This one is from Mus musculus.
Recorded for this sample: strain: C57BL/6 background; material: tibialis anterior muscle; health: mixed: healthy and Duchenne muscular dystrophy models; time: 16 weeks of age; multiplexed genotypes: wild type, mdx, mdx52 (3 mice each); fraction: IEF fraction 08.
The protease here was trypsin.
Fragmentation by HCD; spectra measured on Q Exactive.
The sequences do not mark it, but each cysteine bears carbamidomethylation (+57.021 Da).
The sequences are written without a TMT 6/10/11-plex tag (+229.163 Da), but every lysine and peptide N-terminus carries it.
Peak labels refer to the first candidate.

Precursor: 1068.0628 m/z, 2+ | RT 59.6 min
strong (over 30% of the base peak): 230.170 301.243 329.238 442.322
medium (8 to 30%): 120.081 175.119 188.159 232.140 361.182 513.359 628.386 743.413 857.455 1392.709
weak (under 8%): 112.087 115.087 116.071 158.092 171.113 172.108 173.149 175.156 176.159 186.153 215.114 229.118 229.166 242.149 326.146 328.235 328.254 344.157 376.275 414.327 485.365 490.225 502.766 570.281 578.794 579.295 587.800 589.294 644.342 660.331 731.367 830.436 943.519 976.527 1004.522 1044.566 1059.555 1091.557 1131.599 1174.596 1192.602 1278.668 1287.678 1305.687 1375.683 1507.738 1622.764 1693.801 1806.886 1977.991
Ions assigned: 175.119 is y1; 232.140 is y2; 361.182 is y3; 490.225 is y4; 589.294 is y5; 660.331 is y6; 731.367 is y7; 830.436 is y8; 943.519 is y9; 1044.566 is y10; 1131.599 is y11; 1278.668 is y12; 1392.709 is y13; 1507.738 is y14; 1622.764 is y15; 1693.801 is y16; 1806.886 is y17; 329.238 is b1; 442.322 is b2; 513.359 is b3; 628.386 is b4; 743.413 is b5; 857.455 is b6; 1004.522 is b7; 1091.557 is b8; 1192.602 is b9; 1305.687 is b10; 158.092 is y1-NH3; 215.114 is y2-NH3; 344.157 is y3-NH3; 1375.683 is y13-NH3; 1174.596 is b9-H2O; 1287.678 is b10-H2O; 301.243 is a1; 414.327 is a2; 485.365 is a3; 976.527 is a7; 1059.555 is p-NH3++; 171.113 is internal-VA; 229.118 is internal-VE; 242.149 is internal-VAA; 112.087 is immonium R-NH3; 120.081 is immonium F; 230.170 is intact tag
Match: VLADDNFSTIVAAVEEGR [99%]
Mods: only the fixed ones
Elemental formula: C90[13C]4H152N23[15N]O32
Precursor mass error: +0.1 ppm
Explained intensity: 87%
Measured neutral mass: 2134.111 Da
Order not fixed by the main ion series: none